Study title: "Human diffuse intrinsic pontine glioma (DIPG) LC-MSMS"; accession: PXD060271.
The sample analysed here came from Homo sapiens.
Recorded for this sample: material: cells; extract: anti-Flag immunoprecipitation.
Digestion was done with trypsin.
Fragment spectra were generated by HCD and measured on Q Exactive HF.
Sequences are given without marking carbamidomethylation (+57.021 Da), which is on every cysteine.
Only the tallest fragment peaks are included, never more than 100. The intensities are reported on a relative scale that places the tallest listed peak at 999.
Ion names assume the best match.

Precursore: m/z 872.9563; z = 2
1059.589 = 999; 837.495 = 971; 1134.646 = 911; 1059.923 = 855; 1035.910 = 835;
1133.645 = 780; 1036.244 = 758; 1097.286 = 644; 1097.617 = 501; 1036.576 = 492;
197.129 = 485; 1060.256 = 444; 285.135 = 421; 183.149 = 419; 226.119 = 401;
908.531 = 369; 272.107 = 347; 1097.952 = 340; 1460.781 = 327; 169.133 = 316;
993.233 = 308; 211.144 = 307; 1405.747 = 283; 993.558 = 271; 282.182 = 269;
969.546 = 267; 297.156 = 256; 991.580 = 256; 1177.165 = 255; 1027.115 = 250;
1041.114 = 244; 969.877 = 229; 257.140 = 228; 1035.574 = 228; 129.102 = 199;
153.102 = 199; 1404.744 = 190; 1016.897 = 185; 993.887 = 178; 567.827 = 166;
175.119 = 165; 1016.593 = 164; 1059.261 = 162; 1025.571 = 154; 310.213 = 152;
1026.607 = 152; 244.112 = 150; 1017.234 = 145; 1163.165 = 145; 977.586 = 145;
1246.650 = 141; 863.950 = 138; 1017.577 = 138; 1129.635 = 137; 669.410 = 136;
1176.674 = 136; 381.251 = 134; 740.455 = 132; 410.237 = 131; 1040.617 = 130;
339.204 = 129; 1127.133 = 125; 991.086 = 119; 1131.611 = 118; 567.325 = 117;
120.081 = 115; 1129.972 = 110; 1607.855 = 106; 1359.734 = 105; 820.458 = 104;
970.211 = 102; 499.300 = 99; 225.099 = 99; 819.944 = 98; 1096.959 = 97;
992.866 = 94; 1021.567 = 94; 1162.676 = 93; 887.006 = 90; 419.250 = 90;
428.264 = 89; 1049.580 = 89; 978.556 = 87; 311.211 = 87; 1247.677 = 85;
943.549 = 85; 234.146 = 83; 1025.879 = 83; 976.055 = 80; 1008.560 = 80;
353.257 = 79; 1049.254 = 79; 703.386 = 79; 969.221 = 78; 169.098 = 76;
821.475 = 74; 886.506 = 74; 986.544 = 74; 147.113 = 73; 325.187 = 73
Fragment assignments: y1 +K 147.113, y9 1016.593, y10 +D 1131.611, y11 +D 1246.650, y12 +I 1359.734, y13 +T 1460.781, y14 +F 1607.855, b2 +HF 285.135, y1-H2O 129.102, a2 257.140, p-H2O^2 863.950, immonium F 120.081
Suggested sequence: HFTIDDFEIGRPLGK
Posterior probability: 0.90
Mods: none
Molecular formula: C80H121N21O23
Error: +2.1 ppm
Bonds covered: 7 of 14
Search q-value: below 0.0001
Protein: Aurora kinase B (AURKB, Q96GD4)
Location: 71-85
Organism: Homo sapiens
Order not shown by the fragments: F7-G14